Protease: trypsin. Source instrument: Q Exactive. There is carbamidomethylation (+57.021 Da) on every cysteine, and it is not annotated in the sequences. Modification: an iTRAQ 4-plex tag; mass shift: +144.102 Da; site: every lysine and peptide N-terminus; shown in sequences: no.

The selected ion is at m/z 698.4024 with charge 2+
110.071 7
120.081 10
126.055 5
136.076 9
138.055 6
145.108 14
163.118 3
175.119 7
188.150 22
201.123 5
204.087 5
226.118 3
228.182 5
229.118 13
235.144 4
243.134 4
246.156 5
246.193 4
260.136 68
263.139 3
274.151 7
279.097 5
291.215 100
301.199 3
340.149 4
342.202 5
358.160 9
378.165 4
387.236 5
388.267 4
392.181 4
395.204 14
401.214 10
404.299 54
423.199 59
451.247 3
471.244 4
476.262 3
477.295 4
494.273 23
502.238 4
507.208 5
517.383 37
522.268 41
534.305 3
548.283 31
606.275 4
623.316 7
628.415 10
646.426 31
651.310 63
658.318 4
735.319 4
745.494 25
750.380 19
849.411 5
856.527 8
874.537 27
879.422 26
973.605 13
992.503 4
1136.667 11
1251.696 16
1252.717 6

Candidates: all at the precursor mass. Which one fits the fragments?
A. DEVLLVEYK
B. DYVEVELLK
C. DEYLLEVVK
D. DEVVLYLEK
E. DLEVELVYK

B fits best.

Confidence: firm, 99%
Assigned peaks: imm. Y (136.076), intact tag (145.108), int. VE-CO (201.123), int. VE (229.118), int. YV-CO (235.144), int. EL (243.134), b(1) (260.136), int. YV (263.139), y(1) (291.215), int. EVE-H2O (340.149), int. VEL (342.202), int. EVE (358.160), int. YVE (392.181), a(2) (395.204), y(2) (404.299), b(2) (423.199), int. EVEL (471.244), a(3) (494.273), y(3) (517.383), b(3) (522.268), a(4) (623.316), y(4)-H2O (628.415), y(4) (646.426), b(4) (651.310), y(5) (745.494), b(5) (750.380), y(6)-H2O (856.527), y(6) (874.537), b(6) (879.422), y(7) (973.605), b(7) (992.503), y(8) (1136.667)